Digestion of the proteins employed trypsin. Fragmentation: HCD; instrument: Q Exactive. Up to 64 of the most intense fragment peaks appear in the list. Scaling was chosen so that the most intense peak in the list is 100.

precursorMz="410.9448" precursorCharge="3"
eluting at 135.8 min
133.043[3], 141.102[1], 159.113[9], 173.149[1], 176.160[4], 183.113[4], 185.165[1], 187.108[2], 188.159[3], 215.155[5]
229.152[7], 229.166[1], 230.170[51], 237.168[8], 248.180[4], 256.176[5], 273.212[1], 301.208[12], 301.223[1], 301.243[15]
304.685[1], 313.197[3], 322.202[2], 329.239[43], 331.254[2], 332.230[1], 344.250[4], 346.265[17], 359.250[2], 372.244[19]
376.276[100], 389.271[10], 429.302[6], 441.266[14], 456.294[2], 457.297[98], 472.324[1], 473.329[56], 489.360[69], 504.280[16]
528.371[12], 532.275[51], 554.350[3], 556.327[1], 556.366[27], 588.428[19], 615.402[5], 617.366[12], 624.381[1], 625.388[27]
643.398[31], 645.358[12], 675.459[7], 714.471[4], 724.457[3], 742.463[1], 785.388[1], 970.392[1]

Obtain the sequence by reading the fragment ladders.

Charge 3+ and m/z 410.9448 put the neutral mass of the precursor at 1229.813 Da.

With water plus a proton (19.018) as the starting point, the y ladder from the C-terminus reads:
y1 376.276: +357.258 = K(+229.16)
y2 489.360: +113.084 = L/I
y3 588.428: +99.068 = V
y4 675.459: +87.031 = S
From: last y ion; to: whole peptide (MH+); difference: 555.36 = a gap of unknown composition

Here is the b series, read from the N-terminus and starting from a proton (1.007):
b1 329.239: +328.232 = V with the terminal +229.16
b2 457.297: +128.058 = Q
b3 556.366: +99.069 = V
b4 643.398: +87.032 = S
b5 742.463: +99.065 = V
End of the b ladder to MH+ - H2O: 470.35 = a gap that fits K(+229.16) + L/I (order open)

(tmt)-VQVSVLK(tmt) matches; calculated mass 1229.811 Da. The masses do not tell L from I, so that choice is not read from the ladders.

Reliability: almost certain
Peaks accounted for: {"376.276": "y1", "489.360": "y2", "588.428": "y3", "675.459": "y4", "329.239": "b1", "457.297": "b2", "556.366": "b3", "643.398": "b4", "742.463": "b5", "359.250": "y1-NH3", "625.388": "b4-H2O", "724.457": "b5-H2O", "301.243": "a1", "429.302": "a2", "528.371": "a3", "615.402": "a4", "714.471": "a5", "159.113": "int. VS-CO", "187.108": "int. VS", "230.170": "intact tag"}